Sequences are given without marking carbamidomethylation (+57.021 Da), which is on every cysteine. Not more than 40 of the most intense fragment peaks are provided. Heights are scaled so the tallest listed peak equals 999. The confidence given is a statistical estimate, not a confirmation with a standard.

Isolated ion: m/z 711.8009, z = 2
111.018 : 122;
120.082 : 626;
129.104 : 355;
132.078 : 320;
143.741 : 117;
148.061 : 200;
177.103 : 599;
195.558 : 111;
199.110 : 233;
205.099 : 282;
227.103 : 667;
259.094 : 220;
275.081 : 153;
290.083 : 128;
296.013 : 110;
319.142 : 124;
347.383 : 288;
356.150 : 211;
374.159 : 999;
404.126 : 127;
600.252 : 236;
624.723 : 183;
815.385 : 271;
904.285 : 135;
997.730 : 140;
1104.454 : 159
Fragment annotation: 148.061: y_1 | 374.159: y_3 | 600.252: y_5 | 815.385: y_7 | 1104.454: y_9 | 205.099: b_2 | 319.142: b_3 | 259.094: y_2-18 | 356.150: y_3-18 | 177.103: a_2 | 199.110: PE-28 internal | 227.103: PE internal | 275.081: NC internal | 290.083: CE internal | 404.126: NCE internal | 120.082: Imm-F
Assignment: GFNCESKPEPEE (0.99)
Mods: only the fixed ones | Elemental formula: C59H87N15O24S | Calculated monoisotopic mass: 1421.5769 Da | Precursor mass error: +7.3 ppm | Protein's organism: Mus musculus | Neutral mass: 1421.587 Da | Termini: one end was not made by the enzyme | Order not shown by the fragments: G1-F2, C4-E5, S6-K7, P8-E9, P10-E11

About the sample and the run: This one is from Mus musculus. Sample conditions: strain: AML12; material: extracellular vesicles from hepatocyte conditioned medium; genotype: wild type; medium: serum-free medium; time: 48 h conditioning; extract: ultracentrifugation EV pellet. Digestion protease: trypsin. Instrument used: Q Exactive.